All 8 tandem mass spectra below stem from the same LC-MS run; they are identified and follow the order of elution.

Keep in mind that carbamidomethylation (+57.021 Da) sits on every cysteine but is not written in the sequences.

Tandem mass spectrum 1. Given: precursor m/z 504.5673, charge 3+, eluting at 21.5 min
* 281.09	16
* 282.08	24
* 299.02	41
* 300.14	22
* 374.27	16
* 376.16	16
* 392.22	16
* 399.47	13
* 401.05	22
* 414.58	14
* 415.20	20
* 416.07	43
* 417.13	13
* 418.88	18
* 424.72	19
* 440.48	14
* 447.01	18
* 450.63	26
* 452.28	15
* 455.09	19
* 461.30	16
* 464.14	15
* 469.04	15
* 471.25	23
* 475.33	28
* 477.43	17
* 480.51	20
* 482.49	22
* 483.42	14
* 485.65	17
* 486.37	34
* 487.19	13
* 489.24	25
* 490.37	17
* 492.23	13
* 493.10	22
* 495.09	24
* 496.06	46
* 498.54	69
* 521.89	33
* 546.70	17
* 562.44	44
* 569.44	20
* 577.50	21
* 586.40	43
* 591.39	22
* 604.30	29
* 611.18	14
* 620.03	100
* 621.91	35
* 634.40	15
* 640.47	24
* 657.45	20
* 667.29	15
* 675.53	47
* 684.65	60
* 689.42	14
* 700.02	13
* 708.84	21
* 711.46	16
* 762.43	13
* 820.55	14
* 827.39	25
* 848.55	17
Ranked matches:
  GSEDFQHAHEVAGK, probability 99%
Fragment annotation:
* 281.09	16 [unknown]
* 282.08	24 [unknown]
* 299.02	41 [unknown]
* 300.14	22 [unknown]
* 374.27	16 [y4]
* 376.16	16 [unknown]
* 392.22	16 [unknown]
* 399.47	13 [unknown]
* 401.05	22 [unknown]
* 414.58	14 [unknown]
* 415.20	20 [unknown]
* 416.07	43 [unknown]
* 417.13	13 [unknown]
* 418.88	18 [unknown]
* 424.72	19 [y8++]
* 440.48	14 [unknown]
* 447.01	18 [unknown]
* 450.63	26 [unknown]
* 452.28	15 [unknown]
* 455.09	19 [unknown]
* 461.30	16 [unknown]
* 464.14	15 [unknown]
* 469.04	15 [unknown]
* 471.25	23 [unknown]
* 475.33	28 [unknown]
* 477.43	17 [unknown]
* 480.51	20 [unknown]
* 482.49	22 [unknown]
* 483.42	14 [unknown]
* 485.65	17 [unknown]
* 486.37	34 [unknown]
* 487.19	13 [unknown]
* 489.24	25 [unknown]
* 490.37	17 [unknown]
* 492.23	13 [unknown]
* 493.10	22 [unknown]
* 495.09	24 [unknown]
* 496.06	46 [unknown]
* 498.54	69 [prec-H2O+++]
* 521.89	33 [unknown]
* 546.70	17 [unknown]
* 562.44	44 [y10++]
* 569.44	20 [unknown]
* 577.50	21 [unknown]
* 586.40	43 [unknown]
* 591.39	22 [unknown]
* 604.30	29 [unknown]
* 611.18	14 [unknown]
* 620.03	100 [y11++]
* 621.91	35 [unknown]
* 634.40	15 [unknown]
* 640.47	24 [y6]
* 657.45	20 [unknown]
* 667.29	15 [unknown]
* 675.53	47 [unknown]
* 684.65	60 [y12++]
* 689.42	14 [unknown]
* 700.02	13 [unknown]
* 708.84	21 [unknown]
* 711.46	16 [y7]
* 762.43	13 [unknown]
* 820.55	14 [unknown]
* 827.39	25 [unknown]
* 848.55	17 [y8]

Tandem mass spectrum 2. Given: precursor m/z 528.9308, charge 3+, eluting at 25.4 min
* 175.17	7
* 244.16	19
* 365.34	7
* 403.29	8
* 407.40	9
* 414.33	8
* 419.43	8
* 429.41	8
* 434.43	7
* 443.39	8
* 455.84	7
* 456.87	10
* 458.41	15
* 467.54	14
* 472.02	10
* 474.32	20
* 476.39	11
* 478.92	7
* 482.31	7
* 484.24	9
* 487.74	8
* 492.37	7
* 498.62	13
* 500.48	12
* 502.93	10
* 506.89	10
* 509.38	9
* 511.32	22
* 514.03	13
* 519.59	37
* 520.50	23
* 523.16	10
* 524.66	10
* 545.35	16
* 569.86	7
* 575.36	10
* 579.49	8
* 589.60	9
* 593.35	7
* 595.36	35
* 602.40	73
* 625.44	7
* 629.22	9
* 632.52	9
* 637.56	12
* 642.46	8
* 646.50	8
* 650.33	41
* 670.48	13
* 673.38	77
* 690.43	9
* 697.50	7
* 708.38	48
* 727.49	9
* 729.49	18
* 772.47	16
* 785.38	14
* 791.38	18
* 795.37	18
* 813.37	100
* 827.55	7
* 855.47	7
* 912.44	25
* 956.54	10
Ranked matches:
  HPATADGYVAGAAVER, probability 99%
Fragment annotation:
* 175.17	7 [y1]
* 244.16	19 [unknown]
* 365.34	7 [unknown]
* 403.29	8 [y3]
* 407.40	9 [b8++]
* 414.33	8 [unknown]
* 419.43	8 [unknown]
* 429.41	8 [unknown]
* 434.43	7 [unknown]
* 443.39	8 [unknown]
* 455.84	7 [unknown]
* 456.87	10 [b9++]
* 458.41	15 [unknown]
* 467.54	14 [unknown]
* 472.02	10 [unknown]
* 474.32	20 [y4]
* 476.39	11 [unknown]
* 478.92	7 [unknown]
* 482.31	7 [unknown]
* 484.24	9 [unknown]
* 487.74	8 [unknown]
* 492.37	7 [b10++]
* 498.62	13 [unknown]
* 500.48	12 [unknown]
* 502.93	10 [unknown]
* 506.89	10 [unknown]
* 509.38	9 [unknown]
* 511.32	22 [unknown]
* 514.03	13 [unknown]
* 519.59	37 [unknown]
* 520.50	23 [unknown]
* 523.16	10 [prec-H2O+++]
* 524.66	10 [unknown]
* 545.35	16 [y5]
* 569.86	7 [unknown]
* 575.36	10 [b6-H2O]
* 579.49	8 [unknown]
* 589.60	9 [unknown]
* 593.35	7 [b6]
* 595.36	35 [unknown]
* 602.40	73 [y6]
* 625.44	7 [unknown]
* 629.22	9 [unknown]
* 632.52	9 [b14-H2O++]
* 637.56	12 [unknown]
* 642.46	8 [unknown]
* 646.50	8 [unknown]
* 650.33	41 [b7]
* 670.48	13 [unknown]
* 673.38	77 [y7]
* 690.43	9 [unknown]
* 697.50	7 [unknown]
* 708.38	48 [unknown]
* 727.49	9 [unknown]
* 729.49	18 [unknown]
* 772.47	16 [y8]
* 785.38	14 [unknown]
* 791.38	18 [unknown]
* 795.37	18 [b8-H2O]
* 813.37	100 [b8]
* 827.55	7 [unknown]
* 855.47	7 [unknown]
* 912.44	25 [b9]
* 956.54	10 [unknown]

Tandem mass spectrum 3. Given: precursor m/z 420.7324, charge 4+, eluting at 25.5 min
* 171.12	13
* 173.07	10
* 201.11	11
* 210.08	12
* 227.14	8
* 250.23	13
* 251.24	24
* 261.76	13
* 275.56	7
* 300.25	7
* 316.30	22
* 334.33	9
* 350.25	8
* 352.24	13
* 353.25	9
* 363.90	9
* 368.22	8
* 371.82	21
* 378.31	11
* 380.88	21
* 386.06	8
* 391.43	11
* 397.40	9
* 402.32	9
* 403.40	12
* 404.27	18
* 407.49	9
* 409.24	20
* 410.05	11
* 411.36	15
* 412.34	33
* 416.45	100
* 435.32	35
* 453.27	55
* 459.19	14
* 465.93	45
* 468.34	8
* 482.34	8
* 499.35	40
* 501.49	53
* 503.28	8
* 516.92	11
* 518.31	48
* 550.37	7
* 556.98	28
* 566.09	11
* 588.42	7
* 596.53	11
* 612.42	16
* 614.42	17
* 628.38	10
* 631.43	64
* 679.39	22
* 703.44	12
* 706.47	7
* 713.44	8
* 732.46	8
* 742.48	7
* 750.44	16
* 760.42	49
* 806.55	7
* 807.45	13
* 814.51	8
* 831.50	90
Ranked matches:
  LHTTPEAVAELNTRK, probability 99%
Fragment annotation:
* 171.12	13 [unknown]
* 173.07	10 [unknown]
* 201.11	11 [unknown]
* 210.08	12 [unknown]
* 227.14	8 [b4++]
* 250.23	13 [unknown]
* 251.24	24 [b2]
* 261.76	13 [unknown]
* 275.56	7 [unknown]
* 300.25	7 [unknown]
* 316.30	22 [y5++]
* 334.33	9 [unknown]
* 350.25	8 [unknown]
* 352.24	13 [b3]
* 353.25	9 [unknown]
* 363.90	9 [unknown]
* 368.22	8 [unknown]
* 371.82	21 [unknown]
* 378.31	11 [unknown]
* 380.88	21 [y6++]
* 386.06	8 [unknown]
* 391.43	11 [unknown]
* 397.40	9 [unknown]
* 402.32	9 [unknown]
* 403.40	12 [unknown]
* 404.27	18 [y3]
* 407.49	9 [unknown]
* 409.24	20 [unknown]
* 410.05	11 [unknown]
* 411.36	15 [unknown]
* 412.34	33 [unknown]
* 416.45	100 [unknown]
* 435.32	35 [unknown]
* 453.27	55 [b4]
* 459.19	14 [unknown]
* 465.93	45 [y8++]
* 468.34	8 [unknown]
* 482.34	8 [unknown]
* 499.35	40 [unknown]
* 501.49	53 [y9++]
* 503.28	8 [unknown]
* 516.92	11 [unknown]
* 518.31	48 [y4]
* 550.37	7 [b5]
* 556.98	28 [unknown]
* 566.09	11 [y10++]
* 588.42	7 [unknown]
* 596.53	11 [unknown]
* 612.42	16 [unknown]
* 614.42	17 [y11++ or y5-NH3]
* 628.38	10 [unknown]
* 631.43	64 [y5]
* 679.39	22 [b6]
* 703.44	12 [unknown]
* 706.47	7 [y13-H2O++]
* 713.44	8 [unknown]
* 732.46	8 [b7-H2O]
* 742.48	7 [y6-H2O]
* 750.44	16 [b7]
* 760.42	49 [y6]
* 806.55	7 [unknown]
* 807.45	13 [unknown]
* 814.51	8 [y7-NH3]
* 831.50	90 [y7]

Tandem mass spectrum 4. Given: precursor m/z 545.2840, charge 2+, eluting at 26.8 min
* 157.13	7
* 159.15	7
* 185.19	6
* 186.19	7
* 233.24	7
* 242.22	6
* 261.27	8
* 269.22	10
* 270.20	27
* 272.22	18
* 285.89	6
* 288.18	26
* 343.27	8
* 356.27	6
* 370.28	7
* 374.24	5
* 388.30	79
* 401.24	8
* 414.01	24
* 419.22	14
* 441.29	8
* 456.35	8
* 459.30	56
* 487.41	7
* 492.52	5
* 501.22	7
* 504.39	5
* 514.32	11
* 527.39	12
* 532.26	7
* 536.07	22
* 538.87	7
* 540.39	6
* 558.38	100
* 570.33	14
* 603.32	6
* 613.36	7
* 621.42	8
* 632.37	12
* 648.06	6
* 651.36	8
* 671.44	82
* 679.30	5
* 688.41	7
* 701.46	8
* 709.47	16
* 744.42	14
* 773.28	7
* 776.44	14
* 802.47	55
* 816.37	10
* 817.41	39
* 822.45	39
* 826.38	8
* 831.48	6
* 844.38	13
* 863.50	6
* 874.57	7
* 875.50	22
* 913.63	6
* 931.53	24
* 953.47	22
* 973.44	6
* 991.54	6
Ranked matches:
  GTEMIVAPGSK, probability 99%
Fragment annotation:
* 157.13	7 [unknown]
* 159.15	7 [b2]
* 185.19	6 [unknown]
* 186.19	7 [unknown]
* 233.24	7 [unknown]
* 242.22	6 [unknown]
* 261.27	8 [unknown]
* 269.22	10 [unknown]
* 270.20	27 [b3-H2O]
* 272.22	18 [unknown]
* 285.89	6 [unknown]
* 288.18	26 [b3]
* 343.27	8 [unknown]
* 356.27	6 [unknown]
* 370.28	7 [y4-H2O]
* 374.24	5 [unknown]
* 388.30	79 [y4]
* 401.24	8 [b4-H2O]
* 414.01	24 [unknown]
* 419.22	14 [b4]
* 441.29	8 [y5-H2O]
* 456.35	8 [unknown]
* 459.30	56 [y5]
* 487.41	7 [unknown]
* 492.52	5 [unknown]
* 501.22	7 [unknown]
* 504.39	5 [unknown]
* 514.32	11 [b5-H2O]
* 527.39	12 [unknown]
* 532.26	7 [b5]
* 536.07	22 [unknown]
* 538.87	7 [unknown]
* 540.39	6 [y6-H2O]
* 558.38	100 [y6]
* 570.33	14 [unknown]
* 603.32	6 [a6]
* 613.36	7 [b6-H2O]
* 621.42	8 [unknown]
* 632.37	12 [unknown]
* 648.06	6 [unknown]
* 651.36	8 [unknown]
* 671.44	82 [y7]
* 679.30	5 [unknown]
* 688.41	7 [unknown]
* 701.46	8 [unknown]
* 709.47	16 [unknown]
* 744.42	14 [unknown]
* 773.28	7 [unknown]
* 776.44	14 [unknown]
* 802.47	55 [y8]
* 816.37	10 [unknown]
* 817.41	39 [unknown]
* 822.45	39 [unknown]
* 826.38	8 [unknown]
* 831.48	6 [unknown]
* 844.38	13 [unknown]
* 863.50	6 [unknown]
* 874.57	7 [unknown]
* 875.50	22 [unknown]
* 913.63	6 [unknown]
* 931.53	24 [y9]
* 953.47	22 [unknown]
* 973.44	6 [unknown]
* 991.54	6 [unknown]

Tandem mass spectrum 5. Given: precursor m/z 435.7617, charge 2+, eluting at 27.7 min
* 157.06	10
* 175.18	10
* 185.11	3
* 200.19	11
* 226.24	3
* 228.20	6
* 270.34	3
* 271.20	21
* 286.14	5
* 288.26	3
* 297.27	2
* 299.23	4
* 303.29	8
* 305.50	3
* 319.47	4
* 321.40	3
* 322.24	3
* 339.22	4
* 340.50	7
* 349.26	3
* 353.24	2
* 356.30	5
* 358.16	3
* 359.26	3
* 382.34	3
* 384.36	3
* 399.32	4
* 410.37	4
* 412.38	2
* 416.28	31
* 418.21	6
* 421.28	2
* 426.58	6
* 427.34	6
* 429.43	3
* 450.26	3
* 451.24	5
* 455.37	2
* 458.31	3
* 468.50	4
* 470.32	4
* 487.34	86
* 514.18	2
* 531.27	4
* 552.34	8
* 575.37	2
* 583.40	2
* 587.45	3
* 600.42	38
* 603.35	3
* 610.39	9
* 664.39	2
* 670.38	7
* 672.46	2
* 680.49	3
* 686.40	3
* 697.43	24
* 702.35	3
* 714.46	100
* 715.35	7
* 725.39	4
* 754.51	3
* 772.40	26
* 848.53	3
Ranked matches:
  GVNLALQR, probability 99%
Fragment annotation:
* 157.06	10 [b2]
* 175.18	10 [y1]
* 185.11	3 [unknown]
* 200.19	11 [unknown]
* 226.24	3 [unknown]
* 228.20	6 [unknown]
* 270.34	3 [unknown]
* 271.20	21 [b3]
* 286.14	5 [y2-NH3]
* 288.26	3 [unknown]
* 297.27	2 [unknown]
* 299.23	4 [unknown]
* 303.29	8 [y2]
* 305.50	3 [unknown]
* 319.47	4 [unknown]
* 321.40	3 [unknown]
* 322.24	3 [unknown]
* 339.22	4 [unknown]
* 340.50	7 [unknown]
* 349.26	3 [unknown]
* 353.24	2 [unknown]
* 356.30	5 [a4]
* 358.16	3 [unknown]
* 359.26	3 [unknown]
* 382.34	3 [unknown]
* 384.36	3 [b4]
* 399.32	4 [y3-NH3]
* 410.37	4 [unknown]
* 412.38	2 [unknown]
* 416.28	31 [y3]
* 418.21	6 [unknown]
* 421.28	2 [unknown]
* 426.58	6 [unknown]
* 427.34	6 [unknown]
* 429.43	3 [unknown]
* 450.26	3 [unknown]
* 451.24	5 [unknown]
* 455.37	2 [b5]
* 458.31	3 [unknown]
* 468.50	4 [unknown]
* 470.32	4 [y4-NH3]
* 487.34	86 [y4]
* 514.18	2 [unknown]
* 531.27	4 [unknown]
* 552.34	8 [unknown]
* 575.37	2 [unknown]
* 583.40	2 [y5-NH3]
* 587.45	3 [unknown]
* 600.42	38 [y5]
* 603.35	3 [unknown]
* 610.39	9 [unknown]
* 664.39	2 [unknown]
* 670.38	7 [unknown]
* 672.46	2 [unknown]
* 680.49	3 [unknown]
* 686.40	3 [unknown]
* 697.43	24 [y6-NH3]
* 702.35	3 [unknown]
* 714.46	100 [y6]
* 715.35	7 [y6 13C]
* 725.39	4 [unknown]
* 754.51	3 [unknown]
* 772.40	26 [unknown]
* 848.53	3 [unknown]

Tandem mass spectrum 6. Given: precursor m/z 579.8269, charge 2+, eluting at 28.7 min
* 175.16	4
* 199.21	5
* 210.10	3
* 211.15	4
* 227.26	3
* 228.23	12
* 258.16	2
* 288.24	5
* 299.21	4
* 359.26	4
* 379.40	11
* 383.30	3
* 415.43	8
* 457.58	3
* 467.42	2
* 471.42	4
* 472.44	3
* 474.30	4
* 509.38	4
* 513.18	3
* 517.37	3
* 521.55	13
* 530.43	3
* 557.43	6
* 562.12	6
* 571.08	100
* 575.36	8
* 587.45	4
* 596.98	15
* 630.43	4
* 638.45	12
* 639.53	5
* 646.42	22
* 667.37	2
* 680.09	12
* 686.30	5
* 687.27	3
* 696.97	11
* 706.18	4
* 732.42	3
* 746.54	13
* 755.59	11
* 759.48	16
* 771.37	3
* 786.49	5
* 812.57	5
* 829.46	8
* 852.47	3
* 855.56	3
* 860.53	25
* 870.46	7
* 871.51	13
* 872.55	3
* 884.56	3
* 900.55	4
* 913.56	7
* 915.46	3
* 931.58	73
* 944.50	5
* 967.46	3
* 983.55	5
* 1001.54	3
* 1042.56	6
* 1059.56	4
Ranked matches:
  VQATLATDIAR, probability 99%
Fragment annotation:
* 175.16	4 [y1]
* 199.21	5 [unknown]
* 210.10	3 [b2-H2O]
* 211.15	4 [b2-NH3]
* 227.26	3 [unknown]
* 228.23	12 [b2]
* 258.16	2 [unknown]
* 288.24	5 [y5++]
* 299.21	4 [b3]
* 359.26	4 [y3]
* 379.40	11 [unknown]
* 383.30	3 [b4-NH3]
* 415.43	8 [unknown]
* 457.58	3 [unknown]
* 467.42	2 [unknown]
* 471.42	4 [unknown]
* 472.44	3 [unknown]
* 474.30	4 [y4]
* 509.38	4 [unknown]
* 513.18	3 [unknown]
* 517.37	3 [unknown]
* 521.55	13 [y10-H2O++]
* 530.43	3 [y10++]
* 557.43	6 [y5-H2O]
* 562.12	6 [unknown]
* 571.08	100 [prec-H2O++]
* 575.36	8 [y5]
* 587.45	4 [unknown]
* 596.98	15 [unknown]
* 630.43	4 [unknown]
* 638.45	12 [unknown]
* 639.53	5 [unknown]
* 646.42	22 [y6]
* 667.37	2 [b7-H2O]
* 680.09	12 [unknown]
* 686.30	5 [unknown]
* 687.27	3 [unknown]
* 696.97	11 [unknown]
* 706.18	4 [unknown]
* 732.42	3 [unknown]
* 746.54	13 [unknown]
* 755.59	11 [unknown]
* 759.48	16 [y7]
* 771.37	3 [unknown]
* 786.49	5 [unknown]
* 812.57	5 [unknown]
* 829.46	8 [unknown]
* 852.47	3 [unknown]
* 855.56	3 [unknown]
* 860.53	25 [y8]
* 870.46	7 [unknown]
* 871.51	13 [unknown]
* 872.55	3 [unknown]
* 884.56	3 [unknown]
* 900.55	4 [unknown]
* 913.56	7 [unknown]
* 915.46	3 [unknown]
* 931.58	73 [y9]
* 944.50	5 [unknown]
* 967.46	3 [b10-NH3]
* 983.55	5 [unknown]
* 1001.54	3 [unknown]
* 1042.56	6 [y10-NH3]
* 1059.56	4 [y10]

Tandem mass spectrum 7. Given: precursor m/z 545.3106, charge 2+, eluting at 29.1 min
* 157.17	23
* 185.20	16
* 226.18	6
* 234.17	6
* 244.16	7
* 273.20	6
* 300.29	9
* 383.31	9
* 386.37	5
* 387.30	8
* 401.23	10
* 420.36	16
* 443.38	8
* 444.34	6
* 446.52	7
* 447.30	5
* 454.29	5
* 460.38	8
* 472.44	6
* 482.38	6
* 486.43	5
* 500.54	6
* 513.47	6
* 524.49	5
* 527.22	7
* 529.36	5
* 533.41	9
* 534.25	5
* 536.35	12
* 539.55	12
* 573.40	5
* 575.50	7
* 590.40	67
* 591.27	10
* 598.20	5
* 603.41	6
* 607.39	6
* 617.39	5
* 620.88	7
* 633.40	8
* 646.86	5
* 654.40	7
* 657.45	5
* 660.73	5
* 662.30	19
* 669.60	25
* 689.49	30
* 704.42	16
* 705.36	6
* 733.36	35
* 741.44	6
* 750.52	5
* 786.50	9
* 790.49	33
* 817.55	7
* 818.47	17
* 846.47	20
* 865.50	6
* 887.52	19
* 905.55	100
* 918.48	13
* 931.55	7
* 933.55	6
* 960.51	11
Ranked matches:
  ALDTVGISVSK, probability 99%
Fragment annotation:
* 157.17	23 [a2]
* 185.20	16 [b2]
* 226.18	6 [unknown]
* 234.17	6 [y2]
* 244.16	7 [unknown]
* 273.20	6 [unknown]
* 300.29	9 [b3]
* 383.31	9 [b4-H2O]
* 386.37	5 [unknown]
* 387.30	8 [unknown]
* 401.23	10 [b4]
* 420.36	16 [y4]
* 443.38	8 [unknown]
* 444.34	6 [unknown]
* 446.52	7 [unknown]
* 447.30	5 [unknown]
* 454.29	5 [unknown]
* 460.38	8 [unknown]
* 472.44	6 [unknown]
* 482.38	6 [b5-H2O]
* 486.43	5 [unknown]
* 500.54	6 [unknown]
* 513.47	6 [unknown]
* 524.49	5 [unknown]
* 527.22	7 [unknown]
* 529.36	5 [a6]
* 533.41	9 [y5]
* 534.25	5 [unknown]
* 536.35	12 [prec-H2O++]
* 539.55	12 [unknown]
* 573.40	5 [y6-NH3]
* 575.50	7 [unknown]
* 590.40	67 [y6]
* 591.27	10 [y6 13C]
* 598.20	5 [unknown]
* 603.41	6 [unknown]
* 607.39	6 [unknown]
* 617.39	5 [unknown]
* 620.88	7 [unknown]
* 633.40	8 [unknown]
* 646.86	5 [unknown]
* 654.40	7 [unknown]
* 657.45	5 [unknown]
* 660.73	5 [unknown]
* 662.30	19 [unknown]
* 669.60	25 [unknown]
* 689.49	30 [y7]
* 704.42	16 [unknown]
* 705.36	6 [unknown]
* 733.36	35 [unknown]
* 741.44	6 [unknown]
* 750.52	5 [unknown]
* 786.50	9 [unknown]
* 790.49	33 [y8]
* 817.55	7 [unknown]
* 818.47	17 [unknown]
* 846.47	20 [unknown]
* 865.50	6 [unknown]
* 887.52	19 [y9-H2O]
* 905.55	100 [y9]
* 918.48	13 [unknown]
* 931.55	7 [unknown]
* 933.55	6 [unknown]
* 960.51	11 [unknown]

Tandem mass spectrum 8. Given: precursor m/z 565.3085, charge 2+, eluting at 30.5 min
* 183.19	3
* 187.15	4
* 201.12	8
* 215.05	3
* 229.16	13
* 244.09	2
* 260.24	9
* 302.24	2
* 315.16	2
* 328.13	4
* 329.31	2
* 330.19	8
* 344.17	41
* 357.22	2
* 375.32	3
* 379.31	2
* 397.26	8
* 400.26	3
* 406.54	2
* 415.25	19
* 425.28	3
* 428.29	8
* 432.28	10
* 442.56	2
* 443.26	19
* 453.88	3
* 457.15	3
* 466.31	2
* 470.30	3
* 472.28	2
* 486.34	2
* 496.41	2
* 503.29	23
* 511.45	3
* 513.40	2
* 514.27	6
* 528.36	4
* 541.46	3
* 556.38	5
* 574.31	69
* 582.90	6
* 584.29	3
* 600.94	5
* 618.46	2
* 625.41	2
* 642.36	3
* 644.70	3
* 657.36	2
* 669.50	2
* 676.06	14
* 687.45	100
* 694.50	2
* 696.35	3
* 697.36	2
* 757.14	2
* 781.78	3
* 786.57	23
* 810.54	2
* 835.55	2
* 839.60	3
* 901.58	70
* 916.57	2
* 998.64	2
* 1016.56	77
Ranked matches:
  IDDVIAAGDLK, probability 99%
Fragment annotation:
* 183.19	3 [unknown]
* 187.15	4 [unknown]
* 201.12	8 [a2]
* 215.05	3 [unknown]
* 229.16	13 [b2]
* 244.09	2 [unknown]
* 260.24	9 [y2]
* 302.24	2 [unknown]
* 315.16	2 [unknown]
* 328.13	4 [unknown]
* 329.31	2 [unknown]
* 330.19	8 [unknown]
* 344.17	41 [b3]
* 357.22	2 [y3-H2O]
* 375.32	3 [y3]
* 379.31	2 [unknown]
* 397.26	8 [unknown]
* 400.26	3 [unknown]
* 406.54	2 [unknown]
* 415.25	19 [a4 or y4-NH3]
* 425.28	3 [b4-H2O]
* 428.29	8 [unknown]
* 432.28	10 [y4]
* 442.56	2 [unknown]
* 443.26	19 [b4]
* 453.88	3 [unknown]
* 457.15	3 [unknown]
* 466.31	2 [unknown]
* 470.30	3 [unknown]
* 472.28	2 [unknown]
* 486.34	2 [unknown]
* 496.41	2 [unknown]
* 503.29	23 [y5]
* 511.45	3 [unknown]
* 513.40	2 [unknown]
* 514.27	6 [unknown]
* 528.36	4 [a5]
* 541.46	3 [unknown]
* 556.38	5 [unknown]
* 574.31	69 [y6]
* 582.90	6 [unknown]
* 584.29	3 [unknown]
* 600.94	5 [unknown]
* 618.46	2 [unknown]
* 625.41	2 [unknown]
* 642.36	3 [unknown]
* 644.70	3 [unknown]
* 657.36	2 [unknown]
* 669.50	2 [y7-H2O]
* 676.06	14 [unknown]
* 687.45	100 [y7]
* 694.50	2 [unknown]
* 696.35	3 [unknown]
* 697.36	2 [unknown]
* 757.14	2 [unknown]
* 781.78	3 [unknown]
* 786.57	23 [y8]
* 810.54	2 [unknown]
* 835.55	2 [unknown]
* 839.60	3 [unknown]
* 901.58	70 [y9]
* 916.57	2 [unknown]
* 998.64	2 [unknown]
* 1016.56	77 [y10]

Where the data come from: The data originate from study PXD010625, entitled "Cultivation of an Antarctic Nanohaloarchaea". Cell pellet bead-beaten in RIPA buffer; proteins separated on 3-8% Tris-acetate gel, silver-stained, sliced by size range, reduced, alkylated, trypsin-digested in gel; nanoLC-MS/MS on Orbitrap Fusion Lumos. Recorded for this sample: run type: fraction series; organism: Candidatus Nanohaloarchaeum antarcticus with Halorubrum lacusprofundi (enrichment co-culture); material: cells (whole cell protein extract); extract: SDS-PAGE gel slice, in-gel trypsin digest; fraction: gel slice 95-175 kDa. Proteolysis was carried out with trypsin. For these measurements the instrument was Orbitrap Fusion Lumos. MS2 resolution: low (0.5 m/z tolerance).